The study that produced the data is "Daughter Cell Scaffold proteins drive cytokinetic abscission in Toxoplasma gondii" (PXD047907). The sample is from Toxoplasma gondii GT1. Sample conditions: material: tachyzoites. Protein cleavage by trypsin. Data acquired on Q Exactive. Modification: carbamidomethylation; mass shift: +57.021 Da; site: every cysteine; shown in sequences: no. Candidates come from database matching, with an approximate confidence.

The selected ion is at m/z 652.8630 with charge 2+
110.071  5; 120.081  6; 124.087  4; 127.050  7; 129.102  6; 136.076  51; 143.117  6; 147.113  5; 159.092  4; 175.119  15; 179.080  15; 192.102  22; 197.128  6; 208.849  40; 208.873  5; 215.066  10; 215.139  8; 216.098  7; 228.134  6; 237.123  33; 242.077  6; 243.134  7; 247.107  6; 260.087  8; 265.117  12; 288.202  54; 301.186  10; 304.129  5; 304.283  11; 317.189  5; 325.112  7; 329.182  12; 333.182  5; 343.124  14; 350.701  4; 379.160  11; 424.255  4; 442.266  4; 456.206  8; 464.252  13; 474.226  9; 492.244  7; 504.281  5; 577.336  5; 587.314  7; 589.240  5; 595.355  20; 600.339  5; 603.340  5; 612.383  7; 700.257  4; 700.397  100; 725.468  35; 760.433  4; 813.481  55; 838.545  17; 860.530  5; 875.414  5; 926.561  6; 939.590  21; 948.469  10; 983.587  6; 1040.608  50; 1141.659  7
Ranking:
* YTGGILPVTDIR (confidence 0.99)
Intensity explained: 56% | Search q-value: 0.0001 | Organism: Toxoplasma gondii | Stretches of unproven order: T9-D10
Peaks accounted for: imm(Y) 136.076, y1 175.119, int(PV) 197.128, int(TGG) 216.098, int(GGI) 228.134, a2 237.123, b2-H2O 247.107, b2 265.117, y2 288.202, b3-H2O 304.129, int(TGGI) 329.182, y6^2 350.701, b4 379.160, a5 464.252, b5 492.244, y4 504.281, b6-H2O 587.314, y5 603.340, y6 700.397, y7 813.481, y8 926.561, y9 983.587, y10 1040.608, y11 1141.659